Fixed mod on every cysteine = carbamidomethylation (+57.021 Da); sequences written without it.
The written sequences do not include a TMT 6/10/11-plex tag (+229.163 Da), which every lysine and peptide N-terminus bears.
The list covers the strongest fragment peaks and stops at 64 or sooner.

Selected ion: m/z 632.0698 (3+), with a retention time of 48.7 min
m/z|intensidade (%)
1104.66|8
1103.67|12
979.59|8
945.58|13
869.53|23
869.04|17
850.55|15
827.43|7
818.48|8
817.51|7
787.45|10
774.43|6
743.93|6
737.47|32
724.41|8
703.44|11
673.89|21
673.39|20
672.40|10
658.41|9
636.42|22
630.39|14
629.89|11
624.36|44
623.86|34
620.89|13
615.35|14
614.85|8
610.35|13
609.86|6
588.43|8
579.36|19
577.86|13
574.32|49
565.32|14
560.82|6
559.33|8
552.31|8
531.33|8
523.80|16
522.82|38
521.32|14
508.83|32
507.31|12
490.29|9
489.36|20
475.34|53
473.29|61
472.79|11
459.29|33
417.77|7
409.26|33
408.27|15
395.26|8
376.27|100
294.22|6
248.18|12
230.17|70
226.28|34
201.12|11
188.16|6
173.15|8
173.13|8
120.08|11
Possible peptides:
1. KTEQVITFLK, confident
Calculated mass: 1893.1908 Da
Precursor mass error: -1.7 ppm
Source protein: Serine/threonine-protein phosphatase 6 regulatory subunit 2 (PPP6R2, O75170)
Organism: Homo sapiens
Neutral mass: 1893.188 Da
Matched peaks: 376.27: y1, 489.36: y2, 636.42: y3, 737.47: y4, 850.55: y5, 817.51: b3, 409.26: b3 2+, 473.29: b4 2+, 522.82: b5 2+, 579.36: b6 2+, 629.89: b7 2+, 620.89: b7-H2O 2+, 120.08: immonium F, 230.17: tag ion, 630.39: b7 2+ 13C

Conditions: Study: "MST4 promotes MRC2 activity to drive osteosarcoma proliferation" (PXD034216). Species sampled: Homo sapiens. Recorded for this sample: strain: SaOS-2; material: osteosarcoma cells; tmt mix: MST4 overexpression and empty vector control, three replicates each. Digestion was done with trypsin. The mass spectrometer used was Orbitrap Fusion, with HCD as the fragmentation method.